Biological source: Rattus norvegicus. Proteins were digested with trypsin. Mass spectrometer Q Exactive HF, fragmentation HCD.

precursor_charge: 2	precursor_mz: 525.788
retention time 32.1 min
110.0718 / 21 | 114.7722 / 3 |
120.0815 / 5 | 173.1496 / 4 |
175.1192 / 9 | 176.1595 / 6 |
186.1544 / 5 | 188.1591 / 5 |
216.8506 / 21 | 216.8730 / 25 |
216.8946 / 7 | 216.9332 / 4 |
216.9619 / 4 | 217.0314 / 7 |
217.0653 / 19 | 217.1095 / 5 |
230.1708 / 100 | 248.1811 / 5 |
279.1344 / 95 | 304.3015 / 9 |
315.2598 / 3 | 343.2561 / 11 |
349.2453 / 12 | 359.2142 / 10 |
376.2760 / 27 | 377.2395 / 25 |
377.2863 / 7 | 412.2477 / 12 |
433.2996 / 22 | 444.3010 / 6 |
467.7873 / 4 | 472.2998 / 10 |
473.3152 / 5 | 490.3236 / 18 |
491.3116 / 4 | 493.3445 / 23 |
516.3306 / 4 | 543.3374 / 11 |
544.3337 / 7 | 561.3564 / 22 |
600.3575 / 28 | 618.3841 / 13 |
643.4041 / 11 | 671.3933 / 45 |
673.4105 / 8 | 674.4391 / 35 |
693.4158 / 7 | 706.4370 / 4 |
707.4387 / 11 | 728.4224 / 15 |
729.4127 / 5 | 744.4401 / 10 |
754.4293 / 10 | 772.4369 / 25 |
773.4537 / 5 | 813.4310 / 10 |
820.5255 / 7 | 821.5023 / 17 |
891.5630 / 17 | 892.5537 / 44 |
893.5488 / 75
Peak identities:
279.1344,y2 +PY
359.2142,b1 +[+229.1629]-E
472.2998,b2 +I
543.3374,b3 +A
600.3575,b4 +G
671.3933,b5 +A
772.4369,b6 +T
754.4293,b6-H2O
444.3010,a2
643.4041,a5
230.1708,cleaved tag
Best hit: [+229.1629]-EIAGATPY
Estimated confidence: 98%
Molecular formula: C45[13C]4H76N9[15N]O15; Theoretical neutral mass: 1049.5596 Da; Share of listed intensity explained: 35%; Bond coverage: 6 of 7; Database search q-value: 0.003; From protein: MICOS complex subunit Mic60 (Immt, Q3KR86); Organism: Rattus norvegicus; Order taken from the database: P7-Y8